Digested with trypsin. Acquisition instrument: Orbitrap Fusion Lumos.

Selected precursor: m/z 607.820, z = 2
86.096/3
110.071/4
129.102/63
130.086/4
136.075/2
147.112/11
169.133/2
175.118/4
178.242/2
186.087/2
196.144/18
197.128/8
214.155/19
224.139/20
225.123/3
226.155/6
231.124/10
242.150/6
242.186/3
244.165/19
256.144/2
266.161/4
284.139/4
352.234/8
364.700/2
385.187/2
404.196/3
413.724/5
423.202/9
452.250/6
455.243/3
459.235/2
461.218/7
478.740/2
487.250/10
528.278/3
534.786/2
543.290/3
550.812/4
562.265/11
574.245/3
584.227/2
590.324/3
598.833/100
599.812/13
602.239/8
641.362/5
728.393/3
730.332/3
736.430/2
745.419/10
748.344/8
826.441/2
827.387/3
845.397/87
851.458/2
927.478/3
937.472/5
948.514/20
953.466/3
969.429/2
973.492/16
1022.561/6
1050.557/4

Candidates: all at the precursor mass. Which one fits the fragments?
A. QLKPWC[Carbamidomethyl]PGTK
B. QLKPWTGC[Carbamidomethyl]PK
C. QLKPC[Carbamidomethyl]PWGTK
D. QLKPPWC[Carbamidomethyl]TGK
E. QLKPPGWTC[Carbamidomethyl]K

B = QLKPWTGC[Carbamidomethyl]PK. For the b and y ions, the match counts are 8 for A, 11 for B, 7 for C, 7 for D and 7 for E.

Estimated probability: 0.99
Ions assigned: 845.397 y7; 129.102 y1-H2O; 224.139 b2-H2O; 214.155 a2; 244.165 y2; 973.492 y8; 147.112 y1; 562.265 y5; 487.250 y8++; 423.202 y7++; 352.234 b3-H2O; 602.239 int. PWTGC[Carbamidomethyl]; 748.344 y6; 461.218 y4; 226.155 y2-H2O; 242.150 b2; 130.086 y1-NH3; 284.139 int. PW; 730.332 y6-H2O; 827.387 y7-H2O; 953.466 b8-H2O; 242.186 int. LK; 86.096 imm. L/I; 225.123 b2-NH3; 404.196 y3; 478.740 y8-NH3++; 256.144 int. PW-CO; 385.187 int. PWT; 534.786 y9-H2O++